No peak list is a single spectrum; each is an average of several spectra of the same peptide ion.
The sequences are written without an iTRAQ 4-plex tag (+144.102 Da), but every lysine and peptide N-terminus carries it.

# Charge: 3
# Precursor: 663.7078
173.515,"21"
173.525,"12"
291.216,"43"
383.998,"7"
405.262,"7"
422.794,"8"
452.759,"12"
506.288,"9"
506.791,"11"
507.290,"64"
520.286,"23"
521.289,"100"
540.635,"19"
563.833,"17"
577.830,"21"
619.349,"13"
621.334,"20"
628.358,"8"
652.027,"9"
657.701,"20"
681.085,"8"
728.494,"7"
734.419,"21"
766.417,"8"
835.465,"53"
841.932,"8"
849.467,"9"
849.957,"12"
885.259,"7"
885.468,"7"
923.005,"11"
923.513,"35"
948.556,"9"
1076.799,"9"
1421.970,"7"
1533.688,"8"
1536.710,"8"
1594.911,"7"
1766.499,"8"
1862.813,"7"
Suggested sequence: STGKQNHITITNDK (very strong, 99%)
Matched intensity: 51%
Bond coverage: 7 of 13
Stretches of unproven order: S1-N6, N12-D13
Marked peaks:
b7^2: 521.289
y6: 835.465
y1: 291.216
y3: 520.286
y5: 734.419
b8^2: 577.830
y4: 621.334
precursor-H2O^3: 657.701
b9-H2O^2: 619.349
b6^2: 452.759
b13^2: 849.957
y7: 948.556
b9^2: 628.358

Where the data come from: In terms of species, the sample is from Plasmodium falciparum. Fragmentation by HCD.